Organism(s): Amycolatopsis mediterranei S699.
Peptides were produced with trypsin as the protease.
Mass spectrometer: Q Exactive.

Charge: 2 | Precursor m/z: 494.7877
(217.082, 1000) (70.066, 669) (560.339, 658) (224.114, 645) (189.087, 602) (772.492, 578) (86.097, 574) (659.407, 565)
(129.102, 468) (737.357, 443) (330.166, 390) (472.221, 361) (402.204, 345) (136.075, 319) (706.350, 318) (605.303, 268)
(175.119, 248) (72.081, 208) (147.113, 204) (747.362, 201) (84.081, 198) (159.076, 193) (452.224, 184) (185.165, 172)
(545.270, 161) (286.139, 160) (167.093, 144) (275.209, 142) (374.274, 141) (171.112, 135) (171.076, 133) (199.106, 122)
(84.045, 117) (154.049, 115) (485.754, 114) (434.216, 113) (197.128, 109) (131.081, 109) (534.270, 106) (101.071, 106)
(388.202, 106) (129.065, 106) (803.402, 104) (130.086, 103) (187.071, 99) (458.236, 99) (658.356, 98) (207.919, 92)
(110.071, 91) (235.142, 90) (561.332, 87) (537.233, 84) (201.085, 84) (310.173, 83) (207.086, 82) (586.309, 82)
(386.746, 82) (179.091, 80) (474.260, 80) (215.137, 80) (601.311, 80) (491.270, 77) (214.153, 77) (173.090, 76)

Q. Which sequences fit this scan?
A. SELVGEVKK - very strong, 99%

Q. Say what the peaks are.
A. 217.082 (b2+), 560.339 (y5+), 189.087 (a2+), 772.492 (y7+), 86.097 (immonium L/I), 659.407 (y6+), 129.102 (y1-H2O+), 330.166 (b3+), 72.081 (immonium V), 147.113 (y1+), 84.081 (immonium K-NH3), 286.139 (int(VGE)), 275.209 (y2+), 374.274 (y3+), 84.045 (immonium E-H2O), 130.086 (y1-NH3+), 386.746 (y7++)